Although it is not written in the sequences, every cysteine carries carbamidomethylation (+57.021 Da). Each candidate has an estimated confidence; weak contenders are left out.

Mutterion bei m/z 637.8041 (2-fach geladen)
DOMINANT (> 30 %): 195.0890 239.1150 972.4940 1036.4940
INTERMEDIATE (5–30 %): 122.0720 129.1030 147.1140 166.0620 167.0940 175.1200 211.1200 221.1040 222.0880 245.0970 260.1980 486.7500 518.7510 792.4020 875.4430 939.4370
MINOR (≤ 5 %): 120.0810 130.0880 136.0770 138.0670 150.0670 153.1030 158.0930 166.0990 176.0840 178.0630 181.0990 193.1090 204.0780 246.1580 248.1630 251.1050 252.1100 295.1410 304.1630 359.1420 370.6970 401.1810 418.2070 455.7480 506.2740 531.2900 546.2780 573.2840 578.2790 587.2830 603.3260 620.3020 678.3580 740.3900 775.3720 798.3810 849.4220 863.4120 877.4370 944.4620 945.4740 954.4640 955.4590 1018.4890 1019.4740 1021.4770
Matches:
1) THPM(ox)NFLNER (99%)
Elemental formula: C54H83N17O17S
Mass error: +4.9 ppm
Matched intensity: 63%
Bond coverage: 9 of 9
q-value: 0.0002
Measured neutral mass: 1273.594 Da
Assignments:
  175.1200 y1+ +R
  304.1630 y2+ +E
  418.2070 y3+ +N
  531.2900 y4+ +L
  678.3580 y5+ +F
  792.4020 y6+ +N
  939.4370 y7+ +M(ox)
  1036.4940 y8+ +P
  518.7510 y8++
  587.2830 y9++ +H
  239.1150 b2+ +TH
  158.0930 y1-NH3+
  401.1810 y3-NH3+
  775.3720 y6-NH3+
  875.4430 y7-CH4SO+
  972.4940 y8-CH4SO+
  1018.4890 y8-H2O+
  1019.4740 y8-NH3+
  486.7500 y8-CH4SO++
  578.2790 y9-H2O++
  221.1040 b2-H2O+
  211.1200 a2+
  359.1420 PM(ox)N internal
  120.0810 Imm-F

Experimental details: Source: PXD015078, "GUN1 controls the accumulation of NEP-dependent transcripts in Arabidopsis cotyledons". The sample originates from Arabidopsis thaliana. The sample: strain: Col-0; genotype: wild type; material: seedlings (cotyledons); treatment: none (no lincomycin); time: 6 days after sowing; extract: soluble protein fraction. Proteolysis was carried out with trypsin. Instrument for these spectra: Q Exactive.